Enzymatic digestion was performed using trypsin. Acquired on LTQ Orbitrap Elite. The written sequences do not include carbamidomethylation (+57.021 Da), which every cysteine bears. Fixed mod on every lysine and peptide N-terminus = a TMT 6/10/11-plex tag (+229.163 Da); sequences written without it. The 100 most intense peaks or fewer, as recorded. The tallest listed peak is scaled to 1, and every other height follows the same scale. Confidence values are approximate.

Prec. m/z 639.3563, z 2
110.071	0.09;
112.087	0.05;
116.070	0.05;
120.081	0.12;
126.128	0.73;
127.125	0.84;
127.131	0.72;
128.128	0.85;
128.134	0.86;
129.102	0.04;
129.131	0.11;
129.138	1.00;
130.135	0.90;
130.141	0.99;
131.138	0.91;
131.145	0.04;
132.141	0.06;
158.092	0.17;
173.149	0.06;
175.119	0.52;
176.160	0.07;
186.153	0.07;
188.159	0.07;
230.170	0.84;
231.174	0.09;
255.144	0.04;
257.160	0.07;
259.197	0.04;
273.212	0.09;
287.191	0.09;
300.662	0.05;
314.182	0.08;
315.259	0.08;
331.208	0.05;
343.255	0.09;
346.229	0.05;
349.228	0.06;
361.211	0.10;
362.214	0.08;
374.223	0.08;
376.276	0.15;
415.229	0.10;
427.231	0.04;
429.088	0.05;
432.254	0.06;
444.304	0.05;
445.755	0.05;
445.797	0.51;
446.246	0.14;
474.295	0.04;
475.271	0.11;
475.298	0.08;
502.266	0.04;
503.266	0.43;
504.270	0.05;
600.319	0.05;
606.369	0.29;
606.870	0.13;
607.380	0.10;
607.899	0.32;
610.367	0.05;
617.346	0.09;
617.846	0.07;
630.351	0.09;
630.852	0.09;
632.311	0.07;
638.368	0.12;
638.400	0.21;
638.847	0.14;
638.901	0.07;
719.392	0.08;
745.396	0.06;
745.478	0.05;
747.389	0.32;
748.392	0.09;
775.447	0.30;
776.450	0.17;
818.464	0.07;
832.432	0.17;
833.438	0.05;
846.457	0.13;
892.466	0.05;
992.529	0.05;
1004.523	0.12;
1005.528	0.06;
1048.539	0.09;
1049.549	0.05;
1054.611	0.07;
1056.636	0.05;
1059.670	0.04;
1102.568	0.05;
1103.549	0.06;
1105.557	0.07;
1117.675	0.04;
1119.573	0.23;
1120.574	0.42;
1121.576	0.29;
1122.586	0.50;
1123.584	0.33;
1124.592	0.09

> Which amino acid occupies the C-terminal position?
Arginine, symbol R.

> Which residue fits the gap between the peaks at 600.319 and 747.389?
Difference 147.070, in line with phenylalanine (F) (residue mass 147.068).

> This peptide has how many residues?
Length: 10 residues.

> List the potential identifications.
- GSEPFVTGVR (confidence 0.99)

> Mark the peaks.
112.09 = imm. R-NH3; 120.08 = imm. F; 126.13 = reporter ion; 127.13 = reporter ion; 127.13 = reporter ion; 128.13 = reporter ion; 128.13 = reporter ion; 129.13 = reporter ion; 129.14 = reporter ion; 130.14 = reporter ion; 130.14 = reporter ion; 131.14 = reporter ion; 131.15 = reporter ion; 132.14 = reporter ion 13C; 158.09 = y1-NH3+; 175.12 = y1+; 230.17 = intact tag; 231.17 = intact tag 13C; 257.16 = y2-NH3+; 259.20 = a1+; 287.19 = b1+; 314.18 = y3-NH3+; 331.21 = y3+; 346.23 = a2+; 374.22 = b2+; 415.23 = y4-NH3+; 432.25 = y4+; 475.27 = a3+; 502.27 = internal PFVTG; 503.27 = b3+; 504.27 = b3+ 13C; 600.32 = b4+; 630.35 = precursor-H2O++; 630.85 = precursor-H2O++ 13C; 719.39 = a5+; 747.39 = b5+; 748.39 = b5+ 13C; 775.45 = y7+; 776.45 = y7+ 13C; 818.46 = a6+; 846.46 = b6+; 1004.52 = b8+; 1005.53 = b8+ 13C